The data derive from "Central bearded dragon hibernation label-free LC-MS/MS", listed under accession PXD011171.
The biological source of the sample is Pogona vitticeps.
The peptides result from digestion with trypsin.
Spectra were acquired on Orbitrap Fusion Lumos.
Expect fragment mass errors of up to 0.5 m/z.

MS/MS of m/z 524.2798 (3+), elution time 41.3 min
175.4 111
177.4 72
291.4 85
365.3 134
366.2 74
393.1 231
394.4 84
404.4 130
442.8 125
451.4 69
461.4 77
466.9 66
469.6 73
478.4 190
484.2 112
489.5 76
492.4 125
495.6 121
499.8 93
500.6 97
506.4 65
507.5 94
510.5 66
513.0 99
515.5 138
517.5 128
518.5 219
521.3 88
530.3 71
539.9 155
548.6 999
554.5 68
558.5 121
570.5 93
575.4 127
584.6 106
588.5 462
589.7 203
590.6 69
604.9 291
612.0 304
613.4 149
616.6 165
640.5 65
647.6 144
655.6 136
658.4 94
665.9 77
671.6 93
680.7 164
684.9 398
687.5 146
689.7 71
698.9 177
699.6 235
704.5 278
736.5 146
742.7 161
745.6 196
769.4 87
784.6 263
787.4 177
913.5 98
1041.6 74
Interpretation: SSSMHKEPVALLGSK, confident
Mods: none; Theoretical neutral mass: 1569.8185 Da; Intensity explained: 35%; Source protein: LIM domain only protein 7 isoform X1 (LMO7, A0A6J0SS07); Species: Pogona vitticeps
Ion assignments:
y6+	588.5
y8+	784.6
b4+ or y8++	393.1
p-H2O+++	518.5
y13++	698.9
b7+	787.4
y14++	742.7
y7+	687.5
y12++	655.6
y4+	404.4
y5+	517.5
b11-H2O++	575.4
b9++	492.4
b8++	442.8
y14+++	495.6
b11++	584.6
y9+	913.5
b6+	658.4
y10++	521.3
b7-H2O+	769.4
b7++	394.4
y10+	1041.6
b5+	530.3